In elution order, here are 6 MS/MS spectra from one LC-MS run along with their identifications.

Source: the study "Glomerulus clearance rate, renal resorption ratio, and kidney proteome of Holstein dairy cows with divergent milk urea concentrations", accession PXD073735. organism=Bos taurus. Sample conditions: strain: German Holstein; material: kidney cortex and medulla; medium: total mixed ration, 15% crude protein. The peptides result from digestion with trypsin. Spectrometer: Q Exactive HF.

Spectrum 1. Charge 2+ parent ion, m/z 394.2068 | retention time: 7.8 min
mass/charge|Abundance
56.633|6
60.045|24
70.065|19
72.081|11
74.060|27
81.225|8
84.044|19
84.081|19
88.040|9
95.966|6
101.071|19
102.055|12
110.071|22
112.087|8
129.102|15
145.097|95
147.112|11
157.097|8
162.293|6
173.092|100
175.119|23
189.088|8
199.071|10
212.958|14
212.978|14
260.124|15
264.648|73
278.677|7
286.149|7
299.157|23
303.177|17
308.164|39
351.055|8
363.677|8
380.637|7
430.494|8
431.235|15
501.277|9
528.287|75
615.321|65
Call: TASPQQR 99%
Explained peaks: imm(S) = 60.05 | imm(P) = 70.07 | a1 = 74.06 | imm(Q-NH3) = 84.04 | imm(Q) = 101.07 | imm(R-NH3) = 112.09 | a2 = 145.10 | b2 = 173.09 | y1 = 175.12 | b3 = 260.12 | y4 2+ = 264.65 | y2-NH3 = 286.15 | y5-H2O 2+ = 299.16 | y2 = 303.18 | y5 2+ = 308.16 | y3 = 431.24 | y4 = 528.29 | y5 = 615.32

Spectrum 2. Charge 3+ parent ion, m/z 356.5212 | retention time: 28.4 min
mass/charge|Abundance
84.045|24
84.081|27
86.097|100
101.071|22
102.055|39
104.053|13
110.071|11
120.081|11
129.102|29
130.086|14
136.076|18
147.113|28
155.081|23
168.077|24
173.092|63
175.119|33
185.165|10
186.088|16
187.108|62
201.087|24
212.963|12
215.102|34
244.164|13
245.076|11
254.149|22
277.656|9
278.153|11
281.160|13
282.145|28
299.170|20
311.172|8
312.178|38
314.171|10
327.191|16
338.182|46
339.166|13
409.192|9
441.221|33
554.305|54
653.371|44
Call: AEDVVLEHR 99%
Explained peaks: imm(E-H2O) = 84.05 | imm(L/I) = 86.10 | imm(E) = 102.06 | imm(H) = 110.07 | a2 = 173.09 | y1 = 175.12 | DV-CO internal = 187.11 | b2 = 201.09 | DV internal = 215.10 | ED internal = 245.08 | y4 2+ = 277.66 | y2 = 312.18 | DVV internal = 314.17 | y5 2+ = 327.19 | y3 = 441.22 | y4 = 554.31 | y5 = 653.37

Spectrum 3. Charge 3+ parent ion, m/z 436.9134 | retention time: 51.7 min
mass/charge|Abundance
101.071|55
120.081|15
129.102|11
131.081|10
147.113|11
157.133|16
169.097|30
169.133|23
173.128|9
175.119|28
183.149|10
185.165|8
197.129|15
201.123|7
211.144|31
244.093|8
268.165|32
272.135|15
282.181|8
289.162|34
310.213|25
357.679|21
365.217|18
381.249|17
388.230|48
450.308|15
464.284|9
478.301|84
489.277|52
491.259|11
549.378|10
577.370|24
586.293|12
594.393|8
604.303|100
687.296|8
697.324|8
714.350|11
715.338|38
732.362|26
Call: LPVPAVQDTVNR 99%
Explained peaks: imm(Q) = 101.07 | PA internal = 169.10 | PV-CO internal = 169.13 | TV-CO internal = 173.13 | y1 = 175.12 | a2 = 183.15 | PV internal = 197.13 | TV internal = 201.12 | b2 = 211.14 | QD internal = 244.09 | VPA internal = 268.17 | y2-NH3 = 272.14 | y2 = 289.16 | b3 = 310.21 | y6-H2O 2+ = 357.68 | PVPA internal = 365.22 | y3 = 388.23 | a5 = 450.31 | PVPAV internal = 464.28 | b5 = 478.30 | y4 = 489.28 | y9-H2O 2+ = 491.26 | a6 = 549.38 | b6 = 577.37 | y5-H2O = 586.29 | y5 = 604.30 | y6-H2O = 714.35 | y6-NH3 = 715.34 | y6 = 732.36

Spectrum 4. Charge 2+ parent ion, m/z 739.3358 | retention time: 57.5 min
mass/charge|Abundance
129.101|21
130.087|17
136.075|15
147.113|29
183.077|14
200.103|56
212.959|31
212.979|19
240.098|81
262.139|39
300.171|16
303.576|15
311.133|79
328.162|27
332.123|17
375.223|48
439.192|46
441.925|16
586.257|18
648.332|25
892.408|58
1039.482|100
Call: [Gln->pyro-Glu]-QQAQFDEC[Propionamide]VLDK 99%
Explained peaks: y1-H2O = 129.10 | y1-NH3 = 130.09 | y1 = 147.11 | QA internal = 200.10 | b2 = 240.10 | y2 = 262.14 | b3 = 311.13 | QAQ internal = 328.16 | y3 = 375.22 | b4 = 439.19 | b5 = 586.26 | y5 = 648.33 | y7 = 892.41 | y8 = 1039.48

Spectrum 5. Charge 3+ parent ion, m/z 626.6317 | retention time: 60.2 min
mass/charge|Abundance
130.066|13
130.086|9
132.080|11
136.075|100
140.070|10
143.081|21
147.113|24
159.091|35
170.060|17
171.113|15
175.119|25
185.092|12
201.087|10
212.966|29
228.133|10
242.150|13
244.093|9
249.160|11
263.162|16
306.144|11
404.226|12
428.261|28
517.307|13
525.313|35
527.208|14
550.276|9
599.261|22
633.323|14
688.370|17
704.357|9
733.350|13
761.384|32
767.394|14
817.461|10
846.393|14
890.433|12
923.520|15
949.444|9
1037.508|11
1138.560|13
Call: WTEVSHTFSDYPPGVR 99%
Explained peaks: imm(Y) = 136.08 | imm(W) = 159.09 | y1 = 175.12 | y5 2+ = 263.16 | y4 = 428.26 | y5 = 525.31 | y6 = 688.37 | y15 2+ = 846.39 | y8 = 890.43 | y9 = 1037.51 | y10 = 1138.56

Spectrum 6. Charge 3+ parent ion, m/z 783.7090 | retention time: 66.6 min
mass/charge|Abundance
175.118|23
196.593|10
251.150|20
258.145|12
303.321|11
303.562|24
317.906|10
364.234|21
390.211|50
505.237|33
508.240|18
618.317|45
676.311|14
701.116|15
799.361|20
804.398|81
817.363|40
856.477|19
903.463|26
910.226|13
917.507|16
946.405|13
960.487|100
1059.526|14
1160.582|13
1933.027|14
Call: VASEQSSQPTC[Propionamide]TVGVWIDAGSR 90%
Explained peaks: y1 = 175.12 | b3 = 258.15 | y4 = 390.21 | y5 = 505.24 | y6 = 618.32 | b8-H2O = 799.36 | y7 = 804.40 | b8 = 817.36 | y8 = 903.46 | y9 = 960.49